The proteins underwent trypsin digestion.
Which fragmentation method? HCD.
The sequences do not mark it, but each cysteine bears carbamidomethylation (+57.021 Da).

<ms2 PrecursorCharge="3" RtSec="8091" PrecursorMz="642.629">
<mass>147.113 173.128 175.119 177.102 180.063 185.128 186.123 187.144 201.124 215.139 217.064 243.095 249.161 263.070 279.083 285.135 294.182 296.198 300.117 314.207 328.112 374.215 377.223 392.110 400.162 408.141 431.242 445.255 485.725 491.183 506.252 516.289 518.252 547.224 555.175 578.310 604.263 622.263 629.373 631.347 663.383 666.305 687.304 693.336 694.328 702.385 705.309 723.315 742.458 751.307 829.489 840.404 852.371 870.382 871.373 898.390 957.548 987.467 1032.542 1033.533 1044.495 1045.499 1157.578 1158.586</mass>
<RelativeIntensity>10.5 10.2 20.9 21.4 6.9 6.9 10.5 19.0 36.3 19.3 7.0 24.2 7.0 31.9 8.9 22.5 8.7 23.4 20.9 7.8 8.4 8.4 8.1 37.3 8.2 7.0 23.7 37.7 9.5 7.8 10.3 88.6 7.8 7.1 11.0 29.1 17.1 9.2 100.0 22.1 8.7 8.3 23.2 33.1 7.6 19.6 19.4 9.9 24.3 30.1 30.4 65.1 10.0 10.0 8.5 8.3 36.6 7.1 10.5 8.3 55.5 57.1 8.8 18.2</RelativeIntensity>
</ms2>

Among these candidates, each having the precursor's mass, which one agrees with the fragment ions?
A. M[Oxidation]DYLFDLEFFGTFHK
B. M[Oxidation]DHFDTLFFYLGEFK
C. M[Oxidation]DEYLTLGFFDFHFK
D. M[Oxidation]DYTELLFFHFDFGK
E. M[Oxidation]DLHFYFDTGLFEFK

C. Matching b and y ions: 4 for A, 3 for B, 12 for C, 4 for D and 4 for E.

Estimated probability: 99%
Peak labels:
m/z 147.113: y1
m/z 294.182: y2
m/z 431.242: y3
m/z 578.310: y4
m/z 693.336: y5
m/z 840.404: y6
m/z 987.467: y7
m/z 1044.495: y8
m/z 1157.578: y9
m/z 263.070: b2
m/z 392.110: b3
m/z 555.175: b4
m/z 485.725: y7-NH3^2+
m/z 328.112: b3-CH4SO
m/z 604.263: b5-CH4SO
m/z 705.309: b6-CH4SO
m/z 400.162: int. DFH
m/z 408.141: int. DEY
m/z 1045.499: y8 13C